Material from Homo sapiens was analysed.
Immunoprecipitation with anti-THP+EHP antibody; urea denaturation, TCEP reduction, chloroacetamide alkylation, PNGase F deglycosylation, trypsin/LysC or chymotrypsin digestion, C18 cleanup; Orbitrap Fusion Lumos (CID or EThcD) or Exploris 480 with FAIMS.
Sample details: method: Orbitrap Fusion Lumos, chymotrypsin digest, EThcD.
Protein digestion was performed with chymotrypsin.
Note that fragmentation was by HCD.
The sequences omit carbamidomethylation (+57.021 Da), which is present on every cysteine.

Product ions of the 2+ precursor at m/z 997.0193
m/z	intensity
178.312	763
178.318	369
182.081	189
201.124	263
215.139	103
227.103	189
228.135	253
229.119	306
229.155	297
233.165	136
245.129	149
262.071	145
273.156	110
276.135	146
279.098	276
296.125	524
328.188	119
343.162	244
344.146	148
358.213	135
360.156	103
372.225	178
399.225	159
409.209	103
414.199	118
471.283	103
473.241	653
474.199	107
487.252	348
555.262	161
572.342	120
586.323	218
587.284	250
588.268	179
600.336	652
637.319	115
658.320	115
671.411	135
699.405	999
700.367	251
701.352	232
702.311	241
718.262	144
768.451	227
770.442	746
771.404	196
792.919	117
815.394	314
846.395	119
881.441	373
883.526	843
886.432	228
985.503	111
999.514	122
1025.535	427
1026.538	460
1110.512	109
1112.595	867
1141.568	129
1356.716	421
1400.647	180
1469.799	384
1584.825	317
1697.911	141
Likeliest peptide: SGKVDIVAINDPFIDLNY
P(correct): 0.99
Other contenders: none close
Modifications: none
Chemical formula: C91H141N21O29
Share of listed intensity explained: 64%
Protein's organism: Homo sapiens
Measured neutral mass: 1992.024 Da
Specificity: one end was not made by the enzyme
Ion assignments: 699.405 = b7 | 1112.595 = b11 | 883.526 = b9 | 770.442 = b8 | 473.241 = int. DPFI | 600.336 = b6 | 296.125 = y2 | 1356.716 = b13 | 1469.799 = b14 | 881.441 = y7 | 487.252 = b5 | 1584.825 = b15 | 229.119 = int. DI | 279.098 = y2-NH3 | 201.124 = int. DI-CO | 228.135 = int. IN | 700.367 = int. PFIDLN | 343.162 = int. IND | 586.323 = int. PFIDL | 182.081 = y1 | 372.225 = b4 | 399.225 = int. DIVA | 245.129 = int. PF | 1697.911 = b16 | 358.213 = int. PFI | 671.411 = a7 | 572.342 = a6 | 328.188 = int. VDI | 414.199 = int. AIND | 792.919 = b15 2+ | 637.319 = y5 | 273.156 = b3 | 1110.512 = y9 | 474.199 = int. NDPF | 409.209 = y3 | 360.156 = int. DPF